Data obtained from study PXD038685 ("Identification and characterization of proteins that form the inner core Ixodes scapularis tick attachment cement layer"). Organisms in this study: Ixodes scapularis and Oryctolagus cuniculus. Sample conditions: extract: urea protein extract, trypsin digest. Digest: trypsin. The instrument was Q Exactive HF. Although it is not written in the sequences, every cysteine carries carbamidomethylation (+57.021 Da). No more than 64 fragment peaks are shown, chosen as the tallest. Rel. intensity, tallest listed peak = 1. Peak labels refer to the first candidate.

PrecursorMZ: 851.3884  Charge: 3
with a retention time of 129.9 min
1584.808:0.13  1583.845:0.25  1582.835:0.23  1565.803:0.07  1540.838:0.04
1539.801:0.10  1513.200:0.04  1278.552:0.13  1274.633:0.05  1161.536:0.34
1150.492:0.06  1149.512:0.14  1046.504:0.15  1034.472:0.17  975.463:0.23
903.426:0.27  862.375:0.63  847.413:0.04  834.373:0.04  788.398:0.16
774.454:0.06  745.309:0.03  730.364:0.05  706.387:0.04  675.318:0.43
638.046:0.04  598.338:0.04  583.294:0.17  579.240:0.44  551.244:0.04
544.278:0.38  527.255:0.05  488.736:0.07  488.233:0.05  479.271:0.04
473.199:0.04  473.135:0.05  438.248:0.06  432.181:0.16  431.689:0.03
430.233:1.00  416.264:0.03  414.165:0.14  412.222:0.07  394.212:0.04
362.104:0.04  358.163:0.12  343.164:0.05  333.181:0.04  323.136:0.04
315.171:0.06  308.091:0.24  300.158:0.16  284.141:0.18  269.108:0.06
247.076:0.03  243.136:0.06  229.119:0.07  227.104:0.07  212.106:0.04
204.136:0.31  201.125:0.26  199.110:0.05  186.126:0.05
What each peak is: y2 +GK (204.14); y3 +E (333.18); y4 +P (430.23); y5 +N (544.28); y6 +M (675.32); y7 +I (788.40); y8 +D (903.43); y9 +M (1034.47); y10 +D (1149.51); y11 +E (1278.55); b2 +HM (269.11); b3 +Y (432.18); b4 +F (579.24); b6 +PW (862.38); b6++ (431.69); b7 +L (975.46); b7++ (488.23); b8 +A (1046.50); b9 +D (1161.54); b10 +I (1274.63); y2-H2O (186.13); y3-H2O (315.17); y4-H2O (412.22); y5-NH3 (527.26); y13-NH3++ (745.31); b3-H2O (414.17); a4 (551.24); internal PE-CO (199.11); internal DI-CO (201.13); internal NP (212.11); internal PE (227.10); internal DI (229.12); internal IE (243.14); internal DM (247.08); internal PW (284.14); internal LAD (300.16); internal DIE (358.16); internal DMD (362.10); internal PWLAD (583.29)
Peptide call: HMYFPWLADIEDMDIMNPEGK [99%]
Modified residues: none | Formula: C115H166N26O34S3 | Calculated mass: 2551.1222 Da | Precursor mass error: +8.3 ppm | Matched intensity: 78% | Cleavages seen: 17 of 20 | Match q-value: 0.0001 | Protein match: Putative vitellogenin-1 (A0A4D5RFE2) | Taxon: Ixodes scapularis